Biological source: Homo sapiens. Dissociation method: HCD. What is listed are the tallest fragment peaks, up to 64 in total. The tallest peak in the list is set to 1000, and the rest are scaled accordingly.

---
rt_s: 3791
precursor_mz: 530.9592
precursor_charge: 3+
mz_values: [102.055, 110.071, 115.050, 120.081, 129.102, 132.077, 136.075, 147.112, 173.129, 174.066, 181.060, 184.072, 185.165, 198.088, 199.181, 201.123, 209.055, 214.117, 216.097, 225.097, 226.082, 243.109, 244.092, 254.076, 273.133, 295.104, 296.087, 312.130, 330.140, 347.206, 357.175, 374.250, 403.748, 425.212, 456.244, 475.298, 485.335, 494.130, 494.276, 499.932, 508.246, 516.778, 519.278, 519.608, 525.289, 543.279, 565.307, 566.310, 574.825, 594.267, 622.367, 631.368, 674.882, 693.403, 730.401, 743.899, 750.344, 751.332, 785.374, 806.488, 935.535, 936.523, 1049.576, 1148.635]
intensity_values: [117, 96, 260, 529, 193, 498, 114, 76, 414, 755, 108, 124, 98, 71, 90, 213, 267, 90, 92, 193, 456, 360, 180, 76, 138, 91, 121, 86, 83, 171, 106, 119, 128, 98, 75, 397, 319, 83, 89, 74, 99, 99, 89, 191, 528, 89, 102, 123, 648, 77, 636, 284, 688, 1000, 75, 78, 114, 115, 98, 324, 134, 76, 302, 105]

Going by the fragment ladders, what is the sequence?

Precursor (3+) at m/z 530.9592: neutral mass 1589.856 Da.

The y-ion series, read from the C-terminus, with a start of 19.018 (water plus a proton):
y1 147.112: +128.094 = K
y3 374.250: +227.138 = perhaps A + R, or L/I + N, or Q + V (order unknown)
y4 475.298: +101.048 = T
y5 622.367: +147.069 = F
y6 693.403: +71.036 = A
y7 806.488: +113.085 = L/I
y8 935.535: +129.047 = E
y9 1049.576: +114.041 = N
y10 1148.635: +99.059 = V
Beyond the last y ion, up to the whole peptide (MH+): 442.23 = an unresolved gap

The b series goes from the N-terminus, and its starting value is a proton (1.007):
b2 243.109: +242.102 = perhaps N + Q (order unknown)
b3 330.140: +87.031 = S
b? 785.374: +455.234 = an unresolved gap

Joining the ladders at b 330.140 and y 1148.635: 113.10 = L/I

Result: <242.102>SLVNELAFT<227.138>K, incomplete where a mass is shown. L is written for L/I.

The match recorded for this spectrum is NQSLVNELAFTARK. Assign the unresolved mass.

The gap of 242.102 is NQ, calculated 242.102.
The gap of 227.138 is AR, calculated 227.138.
Whole peptide: calculated 1589.853 Da, measured 1589.856.

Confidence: almost certain
Assigned peaks: y1 at 147.112; y3 at 374.250; y4 at 475.298; y5 at 622.367; y6 at 693.403; y6^2+ at 347.206; y7 at 806.488; y7^2+ at 403.748; y8 at 935.535; y9 at 1049.576; y9^2+ at 525.289; y10 at 1148.635; y10^2+ at 574.825; y11^2+ at 631.368; y12^2+ at 674.882; b2 at 243.109; b3 at 330.140; b7 at 785.374; y1-18 at 129.102; y9-17^2+ at 516.778; y10-17^2+ at 566.310; y13-17^2+ at 730.401; b2-18 at 225.097; b2-17 at 226.082; b3-18 at 312.130; b4-18 at 425.212; int. SL-28 at 173.129; int. QS-18 at 198.088; int. SL at 201.123; int. VN at 214.117; int. QS at 216.097; int. NE at 244.092; int. NEL at 357.175; int. LVNE at 456.244; immonium E at 102.055; immonium F at 120.081